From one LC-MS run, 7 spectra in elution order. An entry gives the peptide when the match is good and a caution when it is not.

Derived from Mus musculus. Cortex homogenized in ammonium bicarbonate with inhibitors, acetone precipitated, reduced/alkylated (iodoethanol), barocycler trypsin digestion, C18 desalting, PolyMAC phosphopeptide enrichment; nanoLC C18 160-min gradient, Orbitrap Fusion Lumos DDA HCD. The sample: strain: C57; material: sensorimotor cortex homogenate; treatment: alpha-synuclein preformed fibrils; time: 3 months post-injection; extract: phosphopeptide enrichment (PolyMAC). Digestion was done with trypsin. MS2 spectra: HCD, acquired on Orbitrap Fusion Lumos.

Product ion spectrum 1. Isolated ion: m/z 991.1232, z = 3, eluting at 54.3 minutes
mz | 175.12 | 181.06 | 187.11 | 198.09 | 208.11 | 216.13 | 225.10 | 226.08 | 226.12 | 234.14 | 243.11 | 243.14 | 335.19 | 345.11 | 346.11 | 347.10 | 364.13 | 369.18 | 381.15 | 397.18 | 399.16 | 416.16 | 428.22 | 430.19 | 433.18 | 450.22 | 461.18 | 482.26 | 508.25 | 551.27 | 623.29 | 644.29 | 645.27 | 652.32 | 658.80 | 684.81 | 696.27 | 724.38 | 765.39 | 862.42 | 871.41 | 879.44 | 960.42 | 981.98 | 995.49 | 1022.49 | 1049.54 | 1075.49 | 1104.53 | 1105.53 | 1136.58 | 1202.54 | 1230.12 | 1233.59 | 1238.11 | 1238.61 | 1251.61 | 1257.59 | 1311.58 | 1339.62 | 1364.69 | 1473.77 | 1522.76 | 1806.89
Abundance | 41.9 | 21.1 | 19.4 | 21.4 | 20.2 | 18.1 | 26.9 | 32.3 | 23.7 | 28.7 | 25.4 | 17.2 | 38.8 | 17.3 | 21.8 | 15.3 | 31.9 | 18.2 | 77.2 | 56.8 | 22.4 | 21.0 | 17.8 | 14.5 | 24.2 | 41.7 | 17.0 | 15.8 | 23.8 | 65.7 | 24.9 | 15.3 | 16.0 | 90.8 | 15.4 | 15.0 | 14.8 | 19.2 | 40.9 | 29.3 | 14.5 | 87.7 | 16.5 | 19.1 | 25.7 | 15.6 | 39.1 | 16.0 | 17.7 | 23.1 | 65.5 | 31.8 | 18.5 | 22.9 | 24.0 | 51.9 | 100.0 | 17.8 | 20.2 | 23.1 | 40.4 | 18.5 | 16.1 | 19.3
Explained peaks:
234.14	y2 +SK
335.19	y3 +T
450.22	y4 +D
551.27	y5 +T
652.32	y6 +T
765.39	y7 +L
879.44	y8 +N
1049.54	y10 +GI
1136.58	y11 +S
1251.61	y12 +D
1364.69	y13 +I
1522.76	y15 +SA
243.11	b2 +QN
216.13	y2-H2O
862.42	y8-NH3
1233.59	y12-H2O
225.10	b2-H2O
226.08	b2-NH3
399.16	b4-H3PO4
243.14	internal NK
369.18	internal PPSS
482.26	internal PPSSL
Shortlist:
#1 QNSS(ph)PPSSLNKNNSAIDSGINLTTDTSK as its M+1 isotope [25%]
#2 QNSSPPS(ph)SLN(deam)KNNSAIDSGINLTTDTSK [20%]
#3 QNSSPPS(ph)SLNKNN(deam)SAIDSGINLTTDTSK [20%]
#4 QNSSPPS(ph)SLNKN(deam)NSAIDSGINLTTDTSK [15%]

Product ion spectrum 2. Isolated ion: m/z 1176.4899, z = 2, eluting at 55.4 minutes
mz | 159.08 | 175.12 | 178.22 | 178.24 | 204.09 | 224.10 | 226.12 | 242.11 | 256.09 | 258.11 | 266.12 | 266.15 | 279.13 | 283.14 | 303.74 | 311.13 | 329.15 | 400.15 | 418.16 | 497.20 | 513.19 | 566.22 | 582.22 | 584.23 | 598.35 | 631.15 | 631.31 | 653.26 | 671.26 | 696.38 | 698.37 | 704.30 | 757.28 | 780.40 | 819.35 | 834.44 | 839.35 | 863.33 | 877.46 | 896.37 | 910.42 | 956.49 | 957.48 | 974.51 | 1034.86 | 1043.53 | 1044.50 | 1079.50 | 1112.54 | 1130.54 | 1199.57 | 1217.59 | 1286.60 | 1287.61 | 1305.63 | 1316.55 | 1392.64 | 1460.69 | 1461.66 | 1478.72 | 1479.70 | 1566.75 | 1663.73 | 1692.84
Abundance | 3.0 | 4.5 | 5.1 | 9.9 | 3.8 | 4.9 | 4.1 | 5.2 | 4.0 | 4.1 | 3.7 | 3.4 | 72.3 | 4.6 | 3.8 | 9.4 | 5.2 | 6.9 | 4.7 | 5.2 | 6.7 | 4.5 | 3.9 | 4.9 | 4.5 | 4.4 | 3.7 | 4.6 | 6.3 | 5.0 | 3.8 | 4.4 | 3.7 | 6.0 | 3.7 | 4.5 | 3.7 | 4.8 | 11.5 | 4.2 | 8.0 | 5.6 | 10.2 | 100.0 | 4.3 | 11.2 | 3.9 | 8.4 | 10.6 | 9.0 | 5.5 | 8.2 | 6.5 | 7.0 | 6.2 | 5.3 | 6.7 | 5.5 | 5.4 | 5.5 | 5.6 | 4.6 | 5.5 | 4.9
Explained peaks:
279.13	y2 +PY
780.40	y6
877.46	y7 +P
974.51	y8 +P
159.08	b2 +AS
418.16	b5 +DSG
863.33	b10
956.49	y8-H2O
957.48	y8-NH3
1043.53	y9-H3PO4
1130.54	y10-H3PO4
1217.59	y11-H3PO4
256.09	b3-H2O
400.15	b5-H2O
497.20	b6-H2O
584.23	b7-H2O
671.26	b8-H2O
224.10	internal SGP-H2O
242.11	internal SGP
329.15	internal SGPS
696.38	internal PPRTPF
Shortlist:
#1 ASDSGPSSSSSSSSS(ph)PPRTPFPY [90%]
Mods: phosphorylation on S15
Calculated monoisotopic mass: 2350.9591 Da
Share of listed intensity explained: 57%

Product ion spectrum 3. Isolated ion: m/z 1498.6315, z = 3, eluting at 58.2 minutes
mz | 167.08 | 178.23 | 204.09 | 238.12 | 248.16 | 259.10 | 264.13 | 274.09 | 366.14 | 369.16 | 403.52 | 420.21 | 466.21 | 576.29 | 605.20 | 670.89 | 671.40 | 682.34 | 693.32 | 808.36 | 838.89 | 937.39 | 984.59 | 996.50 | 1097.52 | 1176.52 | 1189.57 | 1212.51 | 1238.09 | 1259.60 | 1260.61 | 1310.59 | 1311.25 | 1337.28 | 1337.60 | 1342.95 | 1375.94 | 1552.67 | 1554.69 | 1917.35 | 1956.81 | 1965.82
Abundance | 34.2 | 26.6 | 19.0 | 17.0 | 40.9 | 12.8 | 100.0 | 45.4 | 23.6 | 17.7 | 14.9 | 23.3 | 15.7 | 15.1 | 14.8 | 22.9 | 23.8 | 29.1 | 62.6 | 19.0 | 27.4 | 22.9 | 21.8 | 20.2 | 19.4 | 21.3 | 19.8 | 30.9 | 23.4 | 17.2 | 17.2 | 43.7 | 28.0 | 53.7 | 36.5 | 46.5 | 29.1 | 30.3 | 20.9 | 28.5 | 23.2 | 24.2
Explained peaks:
248.16	y2 +TK
420.21	y4 +GD
693.32	y6 +SW
808.36	y7 +D
937.39	y8 +E
1212.51	y10 +FQ
1552.67	y13 +PQD
1956.81	y35-NH3++
369.16	b4-H3PO4
466.21	b5-H3PO4
Shortlist:
#1 MAS(ph)PPPSGPPSAAHTPFHQS(ph)PVEEKSEPQDFQEDSWGDTK as its M+1 isotope [10%]
#2 MASPPPSGPPSAAHT(ph)PFHQS(ph)PVEEKSEPQDFQEDSWGDTK as its M+1 isotope [10%]
#3 MAS(ph)PPPSGPPSAAHT(ph)PFHQSPVEEKSEPQDFQEDSWGDTK as its M+1 isotope [5%]
#4 MAS(ph)PPPSGPPSAAHTPFHQSPVEEKS(ph)EPQDFQEDSWGDTK as its M+1 isotope [5%]

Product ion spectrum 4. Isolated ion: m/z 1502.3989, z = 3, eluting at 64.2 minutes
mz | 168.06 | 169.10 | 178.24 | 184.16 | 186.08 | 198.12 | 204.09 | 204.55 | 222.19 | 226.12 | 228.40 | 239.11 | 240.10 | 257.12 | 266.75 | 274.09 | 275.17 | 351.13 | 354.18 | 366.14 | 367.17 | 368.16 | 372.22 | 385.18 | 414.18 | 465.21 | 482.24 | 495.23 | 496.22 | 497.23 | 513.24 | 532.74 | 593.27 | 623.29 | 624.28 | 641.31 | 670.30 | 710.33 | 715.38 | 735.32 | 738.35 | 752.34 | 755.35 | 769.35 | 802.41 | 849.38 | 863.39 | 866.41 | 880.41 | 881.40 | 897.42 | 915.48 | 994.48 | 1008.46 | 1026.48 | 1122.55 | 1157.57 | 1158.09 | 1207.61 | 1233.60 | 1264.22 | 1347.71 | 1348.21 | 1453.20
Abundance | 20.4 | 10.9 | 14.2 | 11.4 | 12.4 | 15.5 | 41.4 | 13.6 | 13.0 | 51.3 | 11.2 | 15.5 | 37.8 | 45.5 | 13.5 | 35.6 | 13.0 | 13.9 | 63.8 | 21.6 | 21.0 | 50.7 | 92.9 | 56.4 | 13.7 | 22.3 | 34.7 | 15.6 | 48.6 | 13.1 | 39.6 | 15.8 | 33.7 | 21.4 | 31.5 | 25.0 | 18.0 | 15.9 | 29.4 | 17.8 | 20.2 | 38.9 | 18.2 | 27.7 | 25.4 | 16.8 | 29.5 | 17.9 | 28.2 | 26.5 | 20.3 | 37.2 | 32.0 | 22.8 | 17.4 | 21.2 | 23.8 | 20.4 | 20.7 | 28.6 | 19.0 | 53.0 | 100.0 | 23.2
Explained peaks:
257.12	b2 +QQ
385.18	b3 +Q
513.24	b4 +Q
641.31	b5 +Q
769.35	b6 +Q
897.42	b7 +Q
1026.48	y18-NH3++
239.11	b2-H2O
240.10	b2-NH3
367.17	b3-H2O
368.16	b3-NH3
495.23	b4-H2O
496.22	b4-NH3
623.29	b5-H2O
624.28	b5-NH3
752.34	b6-NH3
1008.46	b8-NH3
Shortlist:
#1 QQQQQQQQQQQQQQTSQVQVPQLQSQAQS(ph)PAQIKAVS(ph)K as its M+1 isotope [30%]
#2 QQQQQQQQQQQQQQTSQVQVPQLQS(ph)QAQS(ph)PAQIKAVSK as its M+1 isotope [15%]

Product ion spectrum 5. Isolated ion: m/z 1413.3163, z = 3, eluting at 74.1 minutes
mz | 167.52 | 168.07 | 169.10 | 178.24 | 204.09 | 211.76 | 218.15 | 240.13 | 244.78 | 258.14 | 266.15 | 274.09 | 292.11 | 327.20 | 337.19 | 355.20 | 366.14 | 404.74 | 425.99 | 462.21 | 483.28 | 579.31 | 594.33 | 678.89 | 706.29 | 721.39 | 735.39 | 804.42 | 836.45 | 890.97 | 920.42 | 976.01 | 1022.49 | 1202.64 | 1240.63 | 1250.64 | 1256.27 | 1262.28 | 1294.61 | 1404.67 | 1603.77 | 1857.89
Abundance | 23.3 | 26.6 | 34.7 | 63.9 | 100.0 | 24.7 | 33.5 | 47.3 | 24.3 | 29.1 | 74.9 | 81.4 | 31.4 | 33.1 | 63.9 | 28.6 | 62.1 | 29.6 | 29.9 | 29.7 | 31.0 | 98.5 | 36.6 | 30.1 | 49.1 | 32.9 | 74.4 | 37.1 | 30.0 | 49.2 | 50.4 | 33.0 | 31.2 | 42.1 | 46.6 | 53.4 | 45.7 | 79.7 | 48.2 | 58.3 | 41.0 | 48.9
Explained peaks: no ion series assigned
Shortlist: not identified

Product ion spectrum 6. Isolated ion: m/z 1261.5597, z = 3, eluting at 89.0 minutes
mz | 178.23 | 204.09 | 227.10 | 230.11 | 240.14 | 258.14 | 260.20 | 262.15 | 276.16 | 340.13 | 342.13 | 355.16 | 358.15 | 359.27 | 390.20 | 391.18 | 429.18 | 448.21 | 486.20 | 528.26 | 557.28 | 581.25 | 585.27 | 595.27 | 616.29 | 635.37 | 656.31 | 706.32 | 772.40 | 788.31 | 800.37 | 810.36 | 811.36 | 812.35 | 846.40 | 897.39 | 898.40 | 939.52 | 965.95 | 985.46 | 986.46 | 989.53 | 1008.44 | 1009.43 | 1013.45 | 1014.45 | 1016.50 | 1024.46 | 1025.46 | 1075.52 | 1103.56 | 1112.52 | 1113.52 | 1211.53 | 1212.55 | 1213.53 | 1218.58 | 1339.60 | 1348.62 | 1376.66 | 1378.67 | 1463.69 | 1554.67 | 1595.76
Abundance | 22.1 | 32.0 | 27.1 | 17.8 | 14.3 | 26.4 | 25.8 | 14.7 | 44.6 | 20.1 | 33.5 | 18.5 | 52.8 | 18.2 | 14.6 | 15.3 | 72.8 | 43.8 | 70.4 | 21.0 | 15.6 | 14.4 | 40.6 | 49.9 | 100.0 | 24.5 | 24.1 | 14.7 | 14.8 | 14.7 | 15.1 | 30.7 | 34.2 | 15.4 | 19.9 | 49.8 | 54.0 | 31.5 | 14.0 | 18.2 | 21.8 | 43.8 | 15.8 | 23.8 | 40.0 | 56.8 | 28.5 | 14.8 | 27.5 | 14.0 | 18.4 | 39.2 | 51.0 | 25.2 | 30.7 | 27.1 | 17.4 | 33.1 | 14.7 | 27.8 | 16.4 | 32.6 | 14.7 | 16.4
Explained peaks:
260.20	y2 +LK
359.27	y3 +V
635.37	y5 +FE
989.53	y8 +PEQ
1103.56	y9 +N
1218.58	y10 +D
1376.66	y12 +GT
1463.69	y13 +S
846.40	b8-H3PO4
Shortlist:
#1 YGSLNS(ph)LESTSSSGIGSYSTQMSGTDNPEQFEVLK as its M+2 isotope [45%]
#2 YGSLNSLESTSSSGIGSY(ph)STQMSGTDNPEQFEVLK as its M+2 isotope [15%]
#3 YGS(ph)LNSLESTSSSGIGSYSTQMSGTDNPEQFEVLK as its M+2 isotope [10%]

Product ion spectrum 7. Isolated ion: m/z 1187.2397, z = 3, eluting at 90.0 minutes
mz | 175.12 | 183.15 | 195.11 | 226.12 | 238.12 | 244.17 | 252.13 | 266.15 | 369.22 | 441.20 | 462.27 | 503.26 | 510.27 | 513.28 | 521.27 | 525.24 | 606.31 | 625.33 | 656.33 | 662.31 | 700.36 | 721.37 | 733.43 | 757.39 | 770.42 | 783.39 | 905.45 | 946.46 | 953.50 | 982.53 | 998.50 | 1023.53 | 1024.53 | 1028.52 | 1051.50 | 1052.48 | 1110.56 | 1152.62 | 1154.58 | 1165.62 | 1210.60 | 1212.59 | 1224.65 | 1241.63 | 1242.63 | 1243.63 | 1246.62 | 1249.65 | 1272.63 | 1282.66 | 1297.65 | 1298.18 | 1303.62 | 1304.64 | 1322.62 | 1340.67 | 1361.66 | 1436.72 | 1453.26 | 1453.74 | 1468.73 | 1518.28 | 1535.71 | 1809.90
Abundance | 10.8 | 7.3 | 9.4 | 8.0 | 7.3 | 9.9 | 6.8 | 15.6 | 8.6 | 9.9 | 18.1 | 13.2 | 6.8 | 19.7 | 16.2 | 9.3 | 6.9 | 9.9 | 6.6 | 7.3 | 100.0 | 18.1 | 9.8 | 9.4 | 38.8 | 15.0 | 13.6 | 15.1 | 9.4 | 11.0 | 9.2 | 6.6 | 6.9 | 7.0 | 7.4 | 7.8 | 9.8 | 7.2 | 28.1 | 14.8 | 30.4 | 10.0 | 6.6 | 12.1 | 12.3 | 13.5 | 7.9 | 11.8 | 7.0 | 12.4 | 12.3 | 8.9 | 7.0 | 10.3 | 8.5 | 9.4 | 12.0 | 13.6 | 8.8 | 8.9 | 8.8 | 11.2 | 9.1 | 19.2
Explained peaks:
175.12	y1 +R
700.36	y6
1051.50	y9 +GLT(ph)
1322.62	y12 +GTL
1468.73	y29++
525.24	b6
721.37	b8 +PV
1241.63	b14
783.39	y7-H3PO4
953.50	y9-H3PO4
1224.65	y12-H3PO4
1304.64	y12-H2O
1436.72	y14-H3PO4
1361.66	y27-H2O++
226.12	internal GPA
252.13	internal PPG
266.15	internal PPA
462.27	internal PPAPV
521.27	internal PPGTPA
1242.63	b14 iso1
1243.63	b14 iso2
Shortlist:
#1 GAMPPAPVPPGTPAPPGPATMMPDGTLGLT(ph)PPTTER as its M+2 isotope [75%]